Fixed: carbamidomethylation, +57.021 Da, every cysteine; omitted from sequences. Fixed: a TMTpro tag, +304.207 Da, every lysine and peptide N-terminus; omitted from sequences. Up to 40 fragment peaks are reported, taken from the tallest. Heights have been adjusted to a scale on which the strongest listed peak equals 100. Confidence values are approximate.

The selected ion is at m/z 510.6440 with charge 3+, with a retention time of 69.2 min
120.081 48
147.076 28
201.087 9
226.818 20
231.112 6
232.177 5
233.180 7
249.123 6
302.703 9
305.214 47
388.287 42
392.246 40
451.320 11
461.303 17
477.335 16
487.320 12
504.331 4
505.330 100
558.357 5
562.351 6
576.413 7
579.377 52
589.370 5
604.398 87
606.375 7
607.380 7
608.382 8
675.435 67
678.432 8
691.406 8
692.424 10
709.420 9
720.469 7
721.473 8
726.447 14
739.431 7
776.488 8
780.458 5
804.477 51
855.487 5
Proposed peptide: SIVAEFKQ
Confidence: 99%
Other possibilities: none in contention
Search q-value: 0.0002
Stretches of unproven order: none
Identified fragments:
m/z 147.076: y1
m/z 579.377: y2
m/z 726.447: y3
m/z 855.487: y4
m/z 392.246: b1
m/z 505.330: b2
m/z 604.398: b3
m/z 675.435: b4
m/z 804.477: b5
m/z 692.424: b7^2
m/z 562.351: y2-NH3
m/z 709.420: y3-NH3
m/z 487.320: b2-H2O
m/z 477.335: a2
m/z 201.087: int AE
m/z 780.458: int AEFK
m/z 120.081: imm. F
m/z 305.214: whole tag

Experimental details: The digestion used trypsin. Mass spectrometer: Orbitrap Fusion Lumos.